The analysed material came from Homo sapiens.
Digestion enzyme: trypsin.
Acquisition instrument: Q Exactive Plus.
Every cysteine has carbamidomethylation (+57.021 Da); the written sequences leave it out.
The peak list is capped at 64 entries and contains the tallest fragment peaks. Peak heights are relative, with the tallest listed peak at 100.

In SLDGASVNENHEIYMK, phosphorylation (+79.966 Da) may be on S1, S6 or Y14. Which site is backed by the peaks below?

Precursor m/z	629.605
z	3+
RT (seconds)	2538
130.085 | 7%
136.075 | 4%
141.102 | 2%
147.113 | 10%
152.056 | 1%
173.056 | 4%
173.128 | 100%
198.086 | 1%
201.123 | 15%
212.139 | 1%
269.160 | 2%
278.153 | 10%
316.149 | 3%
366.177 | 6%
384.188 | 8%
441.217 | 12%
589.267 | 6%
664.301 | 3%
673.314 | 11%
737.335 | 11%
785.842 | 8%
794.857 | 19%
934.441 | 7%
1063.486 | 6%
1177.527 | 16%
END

The location is S6: SLDGAS(ph)VNENHEIYMK. b2 at 201.123 and b3 at 316.149 will fit S6 but will not fit S1. On the basis of y3 at 441.217, y7 at 934.441 and y9 at 1177.527, the site that fits is S6, not Y14.

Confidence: confident
Assignments:
* 147.113 = y1
* 278.153 = y2
* 441.217 = y3
* 934.441 = y7
* 1063.486 = y8
* 1177.527 = y9
* 589.267 = y9^2+
* 201.123 = b2
* 316.149 = b3
* 130.085 = y1-17
* 673.314 = y11-98^2+
* 737.335 = y13-98^2+
* 794.857 = y14-98^2+
* 173.128 = a2
* 173.056 = internal DG
* 136.075 = imm Y